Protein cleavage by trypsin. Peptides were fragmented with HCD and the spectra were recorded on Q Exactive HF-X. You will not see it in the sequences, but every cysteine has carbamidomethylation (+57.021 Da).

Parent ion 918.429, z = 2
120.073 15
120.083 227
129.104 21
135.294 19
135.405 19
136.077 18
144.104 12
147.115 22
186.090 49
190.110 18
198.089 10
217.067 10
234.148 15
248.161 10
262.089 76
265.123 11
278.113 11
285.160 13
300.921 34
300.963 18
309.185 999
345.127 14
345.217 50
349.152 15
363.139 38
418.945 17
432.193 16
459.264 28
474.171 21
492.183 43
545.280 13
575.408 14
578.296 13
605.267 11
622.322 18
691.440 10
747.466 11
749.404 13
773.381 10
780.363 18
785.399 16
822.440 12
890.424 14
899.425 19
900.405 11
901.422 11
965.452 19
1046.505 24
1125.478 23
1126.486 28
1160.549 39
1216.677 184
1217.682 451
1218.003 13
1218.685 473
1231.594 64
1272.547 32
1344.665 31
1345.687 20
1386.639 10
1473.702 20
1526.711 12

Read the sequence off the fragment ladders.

For the precursor at m/z 918.429 in charge state 2+, the neutral mass is 1834.843 Da.

y series, C-terminal residue first, counted from water plus a proton (19.018):
y1 147.115: +128.097 = K
y2 248.161: +101.046 = T
y3 345.217: +97.056 = P
y4 459.264: +114.047 = N
y5 622.322: +163.058 = Y
y6 785.399: +163.077 = Y
y7 899.425: +114.026 = N
y8 1046.505: +147.080 = F
y9 1160.549: +114.044 = N
y10 1231.594: +71.045 = A
y11 1344.665: +113.071 = L/I
y12 1473.702: +129.037 = E
Intact peptide (MH+) less the final y ion: 362.15 = an unread stretch

From the N-terminus, the b series, with one proton (1.007) as its origin:
b2 262.089: +261.082 = possibly C(+57.02) + T, or M(+15.99) + N
b3 363.139: +101.050 = T
b4 492.183: +129.044 = E
b5 605.267: +113.084 = L/I

The steps fix [gap 261.082]TELANFNYYNPTK, where a mass stands for residues that they leave open. I and L are not distinguished.

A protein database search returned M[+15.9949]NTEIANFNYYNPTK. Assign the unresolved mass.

M[+15.9949]N weighs 261.078, for the gap of 261.082.
The whole peptide comes to 1834.820 Da, against 1834.843 measured.

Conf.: almost certain, 99%
Ion assignments: {"120.083": "F immonium", "129.104": "y1-H2O", "136.077": "Y immonium", "147.115": "y1", "198.089": "b2-CH4SO", "248.161": "y2", "262.089": "b2", "345.127": "b3-H2O", "345.217": "y3", "363.139": "b3", "459.264": "y4", "474.171": "b4-H2O", "492.183": "b4", "605.267": "b5", "622.322": "y5", "785.399": "y6", "899.425": "y7", "1046.505": "y8", "1160.549": "y9", "1231.594": "y10", "1344.665": "y11", "1473.702": "y12"}